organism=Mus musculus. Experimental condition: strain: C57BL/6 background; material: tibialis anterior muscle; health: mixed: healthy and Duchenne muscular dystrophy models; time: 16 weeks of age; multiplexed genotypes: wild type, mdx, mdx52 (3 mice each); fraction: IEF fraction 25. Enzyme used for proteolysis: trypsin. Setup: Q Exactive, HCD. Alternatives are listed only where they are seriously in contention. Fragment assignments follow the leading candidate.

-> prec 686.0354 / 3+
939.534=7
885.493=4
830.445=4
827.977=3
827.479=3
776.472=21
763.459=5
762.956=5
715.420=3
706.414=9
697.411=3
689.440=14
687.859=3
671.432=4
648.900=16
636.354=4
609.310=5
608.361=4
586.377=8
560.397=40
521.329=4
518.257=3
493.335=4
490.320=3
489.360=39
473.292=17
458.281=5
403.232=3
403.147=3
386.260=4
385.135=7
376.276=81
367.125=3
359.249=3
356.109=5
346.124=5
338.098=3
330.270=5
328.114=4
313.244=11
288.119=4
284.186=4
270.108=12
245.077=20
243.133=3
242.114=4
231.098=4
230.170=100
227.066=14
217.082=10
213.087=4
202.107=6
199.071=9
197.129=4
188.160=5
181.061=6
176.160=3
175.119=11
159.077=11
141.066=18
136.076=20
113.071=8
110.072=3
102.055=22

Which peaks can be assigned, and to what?
376.276  y1 +K[TMT6plex]
489.360  y2 +L
560.397  y3 +A
689.440  y4 +E
776.472  y5 +S
939.534  y6 +Y
648.900  y7++ +K[TMT6plex]
706.414  y8++ +D
762.956  y9++ +L
827.479  y10++ +E
159.077  b2 +GT
288.119  b3 +E
403.147  b4 +D
359.249  y1-NH3
671.432  y4-H2O
697.411  y8-H2O++
141.066  b2-H2O
270.108  b3-H2O
385.135  b4-H2O
199.071  internal-SE-H2O
213.087  internal-TE-H2O
217.082  internal-SE
227.066  internal-ED-H2O
231.098  internal-TE
243.133  internal-EL
245.077  internal-ED
328.114  internal-TED-H2O
346.124  internal-TED
473.292  internal-DK[TMT6plex]
493.335  internal-K[TMT6plex]Y-CO
521.329  internal-K[TMT6plex]Y
586.377  internal-LDK[TMT6plex]
608.361  internal-K[TMT6plex]YS
636.354  internal-DK[TMT6plex]Y
715.420  internal-ELDK[TMT6plex]
102.055  Imm-E
136.076  Imm-Y
230.170  whole tag
763.459  y9++ isotope
827.977  y10++ isotope

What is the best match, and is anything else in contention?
{"GTEDELDK[TMT6plex]YSEALK[TMT6plex]": "99%"}

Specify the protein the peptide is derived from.
Tropomyosin alpha-3 chain (Tpm3, P21107), residues 53 to 66 (other genes whose proteins hold it: 1).

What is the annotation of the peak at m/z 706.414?
Ion y8++ is the peak at m/z 706.414: the last 8 residues (DKYSEALK), charge 2+.

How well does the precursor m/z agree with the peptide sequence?
The deviation from the calculated m/z of 686.0332 is +3.2 ppm.